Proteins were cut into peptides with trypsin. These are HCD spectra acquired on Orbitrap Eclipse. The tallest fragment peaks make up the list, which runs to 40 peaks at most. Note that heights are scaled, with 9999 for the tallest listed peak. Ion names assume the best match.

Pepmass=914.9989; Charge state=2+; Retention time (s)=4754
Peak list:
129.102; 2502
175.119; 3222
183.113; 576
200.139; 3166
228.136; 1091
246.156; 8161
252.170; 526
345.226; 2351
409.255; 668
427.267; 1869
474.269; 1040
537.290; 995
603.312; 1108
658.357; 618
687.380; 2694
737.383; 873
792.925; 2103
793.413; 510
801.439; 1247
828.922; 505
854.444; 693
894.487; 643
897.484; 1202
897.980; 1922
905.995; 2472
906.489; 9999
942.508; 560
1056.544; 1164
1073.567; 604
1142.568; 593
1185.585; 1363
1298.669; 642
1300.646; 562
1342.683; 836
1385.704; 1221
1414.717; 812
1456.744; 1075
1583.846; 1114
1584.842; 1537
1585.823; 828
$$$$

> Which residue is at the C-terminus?
That is arginine (R).

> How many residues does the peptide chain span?
Its length is 16 residues.

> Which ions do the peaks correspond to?
ion	m/z
y1	175.119
y2	246.156
y4	474.269
y5	603.312
y9	1073.567
y9²⁺	537.290
y11²⁺	658.357
y13²⁺	737.383
y14²⁺	801.439
b2	228.136
b4	427.267
b14	1583.846
y8-NH3	942.508
y9-NH3	1056.544
y10-NH3	1185.585
y11-NH3	1298.669
y12-NH3	1385.704
y13-NH3	1456.744
y14-NH3	1584.842
y14-NH3²⁺	792.925
b4-H2O	409.255
a2	200.139
parent-H2O²⁺	905.995
parent-NH3²⁺	906.489

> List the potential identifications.
NLKASLENSLREVEAR
Confidence: confident
Lower-ranked matches: none found

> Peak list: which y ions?
y1, y2, y4, y5, y9, y11, y13 and y14.

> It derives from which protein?
Keratin, type I cytoskeletal 18 (KRT18, P05783), residues 315 to 330.

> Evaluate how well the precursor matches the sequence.
That is an error of +1.6 ppm, since the calculated m/z is 914.9974.